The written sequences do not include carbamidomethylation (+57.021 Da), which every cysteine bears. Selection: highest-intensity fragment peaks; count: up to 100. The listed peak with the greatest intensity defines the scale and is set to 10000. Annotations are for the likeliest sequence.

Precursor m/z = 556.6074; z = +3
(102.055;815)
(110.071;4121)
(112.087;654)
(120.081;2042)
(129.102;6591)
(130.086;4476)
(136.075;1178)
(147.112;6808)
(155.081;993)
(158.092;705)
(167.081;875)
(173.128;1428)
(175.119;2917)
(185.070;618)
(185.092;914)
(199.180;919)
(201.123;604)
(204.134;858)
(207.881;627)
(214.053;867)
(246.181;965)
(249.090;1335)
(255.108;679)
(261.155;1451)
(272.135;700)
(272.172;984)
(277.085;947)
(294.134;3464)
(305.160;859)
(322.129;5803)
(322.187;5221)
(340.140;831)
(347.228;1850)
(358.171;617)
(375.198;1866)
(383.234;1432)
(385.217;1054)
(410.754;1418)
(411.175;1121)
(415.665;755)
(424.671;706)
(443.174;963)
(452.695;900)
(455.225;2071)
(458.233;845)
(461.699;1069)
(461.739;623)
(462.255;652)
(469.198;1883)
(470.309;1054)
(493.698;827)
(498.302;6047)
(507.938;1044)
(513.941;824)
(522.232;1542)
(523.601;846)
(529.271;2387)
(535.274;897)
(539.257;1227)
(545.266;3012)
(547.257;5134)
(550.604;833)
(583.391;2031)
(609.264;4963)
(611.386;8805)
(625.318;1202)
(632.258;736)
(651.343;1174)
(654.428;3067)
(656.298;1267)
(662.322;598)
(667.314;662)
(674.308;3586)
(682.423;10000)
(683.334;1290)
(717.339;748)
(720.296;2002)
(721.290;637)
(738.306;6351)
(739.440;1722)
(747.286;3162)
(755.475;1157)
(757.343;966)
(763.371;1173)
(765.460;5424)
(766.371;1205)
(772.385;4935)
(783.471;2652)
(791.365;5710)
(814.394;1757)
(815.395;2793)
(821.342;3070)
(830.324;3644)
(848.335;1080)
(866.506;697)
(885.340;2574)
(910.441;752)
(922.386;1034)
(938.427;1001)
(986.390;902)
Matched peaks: {"147.112": "y1 +K", "204.134": "y2 +G", "261.155": "y3 +G", "375.198": "y4 +N", "522.232": "y5 +M(ox)", "609.264": "y6 +S", "738.306": "y7 +E", "885.340": "y8 +M(ox)", "443.174": "y8++", "986.390": "y9 +T", "493.698": "y9++", "272.135": "b2 +DR", "385.217": "b3 +L", "498.302": "b4 +L", "611.386": "b5 +L", "682.423": "b6 +A", "783.471": "b7 +T", "129.102": "y1-H2O", "130.086": "y1-NH3", "358.171": "y4-NH3", "458.233": "y5-CH4SO", "545.266": "y6-CH4SO", "674.308": "y7-CH4SO", "720.296": "y7-H2O", "821.342": "y8-CH4SO", "411.175": "y8-CH4SO++", "922.386": "y9-CH4SO", "461.699": "y9-CH4SO++", "255.108": "b2-NH3", "765.460": "b7-H2O", "383.234": "b7-H2O++", "866.506": "b8-CH4SO", "470.309": "a4", "583.391": "a5", "654.428": "a6", "755.475": "a7", "535.274": "precursor-CH4SO+++", "550.604": "precursor-H2O+++", "102.055": "imm. E", "112.087": "imm. R-NH3"}
Assignment: DRLLLATM(ox)ESM(ox)NGGK [secure]
Formula: C67H118N20O25S2; Theoretical neutral mass: 1666.8018 Da; Error: -0.9 ppm; Protein: Aldehyde dehydrogenase 1A1 (ALDH1A1, P00352); Protein positions: 99-113; Neutral mass: 1666.800 Da

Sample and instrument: The sample material stems from Homo sapiens. Sample conditions: material: right atrium biopsy; clinical group: mitral valve regurgitation; fraction: 2. The peptides result from digestion with trypsin. Tandem mass spectra were obtained on Q Exactive by means of HCD fragmentation.